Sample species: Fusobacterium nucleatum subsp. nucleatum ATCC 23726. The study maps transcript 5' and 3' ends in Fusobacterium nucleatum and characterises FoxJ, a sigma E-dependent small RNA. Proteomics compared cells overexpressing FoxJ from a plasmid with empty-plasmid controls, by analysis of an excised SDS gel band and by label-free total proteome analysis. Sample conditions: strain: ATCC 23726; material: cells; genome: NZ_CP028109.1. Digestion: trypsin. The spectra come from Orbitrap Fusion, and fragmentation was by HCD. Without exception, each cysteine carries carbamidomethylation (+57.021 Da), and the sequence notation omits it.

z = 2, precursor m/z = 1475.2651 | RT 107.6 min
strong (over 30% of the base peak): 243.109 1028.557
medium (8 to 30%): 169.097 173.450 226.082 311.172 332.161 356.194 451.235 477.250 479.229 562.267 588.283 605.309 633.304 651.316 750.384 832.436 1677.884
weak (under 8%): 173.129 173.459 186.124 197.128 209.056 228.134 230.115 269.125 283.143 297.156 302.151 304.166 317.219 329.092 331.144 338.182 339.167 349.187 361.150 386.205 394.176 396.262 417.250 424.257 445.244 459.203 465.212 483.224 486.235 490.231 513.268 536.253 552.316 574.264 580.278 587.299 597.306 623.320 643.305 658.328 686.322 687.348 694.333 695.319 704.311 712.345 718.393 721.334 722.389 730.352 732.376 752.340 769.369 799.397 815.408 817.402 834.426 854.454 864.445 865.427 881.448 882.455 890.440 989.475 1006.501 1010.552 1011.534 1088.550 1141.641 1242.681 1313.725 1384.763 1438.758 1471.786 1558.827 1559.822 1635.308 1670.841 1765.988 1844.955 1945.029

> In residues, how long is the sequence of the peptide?
28 residues in total.

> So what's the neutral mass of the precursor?
Taking the proton mass 1.00728 off the m/z and then multiplying by 2 gives 2948.516 Da.

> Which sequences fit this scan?
1. NQIPAYFTAVGTQSSAATIPVNIQCGLK, 0.99

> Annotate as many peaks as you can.
317.219 = y3 +GLK; 477.250 = y4 +C; 605.309 = y5 +Q; 718.393 = y6 +I; 832.436 = y7 +N; 1028.557 = y9 +PV; 1141.641 = y10 +I; 1242.681 = y11 +T; 1313.725 = y12 +A; 1384.763 = y13 +A; 1471.786 = y14 +S; 1558.827 = y15 +S; 1844.955 = y18 +GTQ; 243.109 = b2 +NQ; 356.194 = b3 +I; 687.348 = b6 +PAY; 1006.501 = b9 +FTA; 588.283 = y5-NH3; 815.408 = y7-NH3; 1011.534 = y9-NH3; 226.082 = b2-NH3; 338.182 = b3-H2O; 339.167 = b3-NH3; 989.475 = b9-NH3; 1088.550 = b10-NH3; 169.097 = int PA; 197.128 = int PV; 228.134 = int NI; 230.115 = int TQ; 311.172 = int PVN; 331.144 = int CGL; 332.161 = int PAY; 386.205 = int VGTQ; 424.257 = int IPVN; 445.244 = int IPAY; 459.203 = int IQCG; 479.229 = int PAYF; 483.224 = int AYFT; 552.316 = int PVNIQ; 580.278 = int PAYFT; 651.316 = int PAYFTA; 712.345 = int PVNIQC; 1559.822 = y15 13C

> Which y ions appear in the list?
y3, y4, y5, y6, y7, y9, y10, y11, y12, y13, y14, y15 and y18.

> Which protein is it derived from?
Transporter, dicarboxylate/amino acid:cation Na+/H+ symporter family protein (dctP, D5RD70), residues 252 to 279.

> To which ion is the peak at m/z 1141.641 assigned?
The ion y10 accounts for m/z 1141.641: the last 10 residues (IPVNIQCGLK), charge 1+.

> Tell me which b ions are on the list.
b2, b3, b6 and b9.